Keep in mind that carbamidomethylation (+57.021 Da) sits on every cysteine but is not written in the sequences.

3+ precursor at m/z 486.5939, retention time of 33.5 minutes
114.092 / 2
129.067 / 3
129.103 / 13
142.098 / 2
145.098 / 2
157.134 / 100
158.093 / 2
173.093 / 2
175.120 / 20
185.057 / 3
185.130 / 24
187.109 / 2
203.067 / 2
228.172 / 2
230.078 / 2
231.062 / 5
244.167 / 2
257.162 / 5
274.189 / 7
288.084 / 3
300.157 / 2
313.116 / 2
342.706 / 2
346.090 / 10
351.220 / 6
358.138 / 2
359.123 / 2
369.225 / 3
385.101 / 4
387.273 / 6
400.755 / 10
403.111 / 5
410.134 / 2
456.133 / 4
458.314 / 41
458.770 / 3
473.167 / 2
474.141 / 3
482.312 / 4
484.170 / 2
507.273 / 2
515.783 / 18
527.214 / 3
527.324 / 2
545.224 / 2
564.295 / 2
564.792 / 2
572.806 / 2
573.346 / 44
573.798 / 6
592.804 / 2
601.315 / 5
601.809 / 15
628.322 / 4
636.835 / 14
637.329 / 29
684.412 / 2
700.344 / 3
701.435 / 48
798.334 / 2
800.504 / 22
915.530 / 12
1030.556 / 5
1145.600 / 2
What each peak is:
mz,ion
129.07,internal-AG
157.13,a2
158.09,y1-17
175.12,y1
185.13,b2
203.07,internal-N(deam)D-28
228.17,a3
231.06,internal-N(deam)D
257.16,y2-17
274.19,y2
288.08,internal-GN(deam)D
300.16,internal-DAI
342.71,y6-17(2+)
346.09,internal-N(deam)DD
351.22,y6(2+)
359.12,internal-AGN(deam)D
387.27,y3
400.76,y7(2+)
403.11,internal-GN(deam)DD
458.31,y4
507.27,y9-17(2+)
515.78,y9(2+)
564.30,y10-18(2+)
564.79,y10-18(2+) iso1
601.81,y11(2+)
628.32,y12-18(2+)
637.33,y12(2+)
684.41,y6-17
701.44,y6
800.50,y7
915.53,y8
1030.56,y9
Assignment: AIAGN(deam)DDVKDAIVR
Confidence: 98%
Other contenders: none
Chemical formula: C61H104N18O23; Calculated monoisotopic mass: 1456.7522 Da; Mass error: +5.3 ppm; Explained intensity: 74%; Bonds covered: 10 of 13

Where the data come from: Material from Homo sapiens was analysed. Protease: trypsin. The experiment used HCD for fragmentation.